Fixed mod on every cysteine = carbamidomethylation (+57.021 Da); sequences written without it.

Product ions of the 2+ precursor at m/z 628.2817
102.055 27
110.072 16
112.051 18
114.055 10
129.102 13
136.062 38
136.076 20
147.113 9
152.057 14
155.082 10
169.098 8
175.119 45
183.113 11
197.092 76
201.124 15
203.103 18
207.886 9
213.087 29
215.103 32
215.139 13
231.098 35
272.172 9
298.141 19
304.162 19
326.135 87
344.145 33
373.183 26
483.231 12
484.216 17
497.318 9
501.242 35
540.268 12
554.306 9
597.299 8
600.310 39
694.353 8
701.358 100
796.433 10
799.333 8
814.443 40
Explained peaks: 701.358 (y6-98), 326.135 (b3-18), 197.092 (b2-18), 175.119 (y1), 814.443 (y7-98), 600.310 (y5-98), 501.242 (y4-98), 231.098 (internal-TE), 344.145 (b3), 215.103 (b2), 213.087 (internal-TE-18), 102.055 (immonium E), 373.183 (y3-98), 304.162 (y2), 203.103 (internal-TE-28), 201.124 (internal-TV), 215.139 (internal-LT), 540.268 (b5-18), 183.113 (internal-TV-18), 114.055 (b1), 799.333 (y6)
Match: [Acetyl]-ATELTVQS[Phospho]ER, 99%
Modifications: acetylation on the N-terminus and phosphorylation on S8; Elemental formula: C48H83N14O23P; Precursor mass error: -0.4 ppm; Matched intensity: 73%; Bond coverage: 6 of 9; Protein match: 40S ribosomal protein S11 (NCU03102, Q7SFZ2)

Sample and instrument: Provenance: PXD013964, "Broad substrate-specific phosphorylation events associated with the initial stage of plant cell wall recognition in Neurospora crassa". Sample from Neurospora crassa. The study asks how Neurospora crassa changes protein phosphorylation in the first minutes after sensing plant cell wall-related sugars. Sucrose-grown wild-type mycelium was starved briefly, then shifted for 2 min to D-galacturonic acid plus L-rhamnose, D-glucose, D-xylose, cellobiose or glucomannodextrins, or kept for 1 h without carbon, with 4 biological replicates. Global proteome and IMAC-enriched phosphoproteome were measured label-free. Conditions of this sample: strain: FGSC 2489; genotype: wild type; medium: Vogel's salts, pre-grown on 2% sucrose; treatment: D-xylose; dose: 2 mM; time: 2 minute; extract: IMAC phosphopeptide enrichment. The proteins underwent trypsin digestion. Instrument for these spectra: Q Exactive.